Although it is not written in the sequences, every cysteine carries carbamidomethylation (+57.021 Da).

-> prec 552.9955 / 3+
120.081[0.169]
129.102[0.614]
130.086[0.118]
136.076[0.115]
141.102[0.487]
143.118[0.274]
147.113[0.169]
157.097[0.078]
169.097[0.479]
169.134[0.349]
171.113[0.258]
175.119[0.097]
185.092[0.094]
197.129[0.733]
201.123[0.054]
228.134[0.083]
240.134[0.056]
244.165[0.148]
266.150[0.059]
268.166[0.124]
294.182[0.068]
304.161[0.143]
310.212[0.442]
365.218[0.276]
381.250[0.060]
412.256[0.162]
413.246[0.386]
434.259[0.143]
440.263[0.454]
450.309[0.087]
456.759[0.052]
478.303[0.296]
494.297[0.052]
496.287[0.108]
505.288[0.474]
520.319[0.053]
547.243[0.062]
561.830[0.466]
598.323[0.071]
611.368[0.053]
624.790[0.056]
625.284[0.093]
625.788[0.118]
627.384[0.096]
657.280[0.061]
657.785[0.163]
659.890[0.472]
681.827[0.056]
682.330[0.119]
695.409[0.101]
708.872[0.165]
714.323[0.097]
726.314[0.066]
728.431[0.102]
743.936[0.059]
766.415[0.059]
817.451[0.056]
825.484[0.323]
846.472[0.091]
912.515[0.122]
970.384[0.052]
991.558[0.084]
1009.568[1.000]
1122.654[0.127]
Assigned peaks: 129.102 = y1-H2O, 130.086 = y1-NH3, 141.102 = AP-CO internal, 143.118 = a2, 147.113 = y1, 157.097 = PS-CO internal, 169.097 = AP internal, 169.134 = PV-CO internal, 171.113 = b2, 185.092 = PS internal, 197.129 = PV internal, 240.134 = APA internal, 244.165 = y2, 266.150 = PAP internal, 268.166 = b3, 310.212 = PVL internal, 365.218 = PAPV internal, 381.250 = APVL internal, 412.256 = y4, 413.246 = y8++, 456.759 = y9++, 478.303 = PAPVL internal, 494.297 = PVLPS internal, 496.287 = y10-H2O++, 505.288 = y10++, 561.830 = y11++, 598.323 = PSPTSK internal, 611.368 = y12++, 627.384 = y6, 659.890 = y13++, 695.409 = y14++, 728.431 = y7, 743.936 = y15++, 825.484 = y8, 912.515 = y9, 991.558 = y10-H2O, 1009.568 = y10, 1122.654 = y11
Likeliest peptide: VAPAPVLPSPTSKPAPK
Reliability: very strong, 99%
Calculated monoisotopic mass: 1655.9610 Da; Intensity explained: 77%; Neutral mass: 1655.965 Da; Stretches of unproven order: V1-A2, S12-K13, P14-A15

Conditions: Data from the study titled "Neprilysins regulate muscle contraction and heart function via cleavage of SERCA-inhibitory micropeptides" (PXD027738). Source organism: Drosophila melanogaster. Recorded for this sample: material: third instar larvae; genotype: mef2-Gal4 > UAS-Nep4A::roGFP (muscle overexpression of GFP-tagged Nep4); treatment: bait: Nep4A::roGFP; extract: anti-GFP pull-down, on-bead tryptic digest. The peptides result from digestion with trypsin. Source instrument: Q Exactive.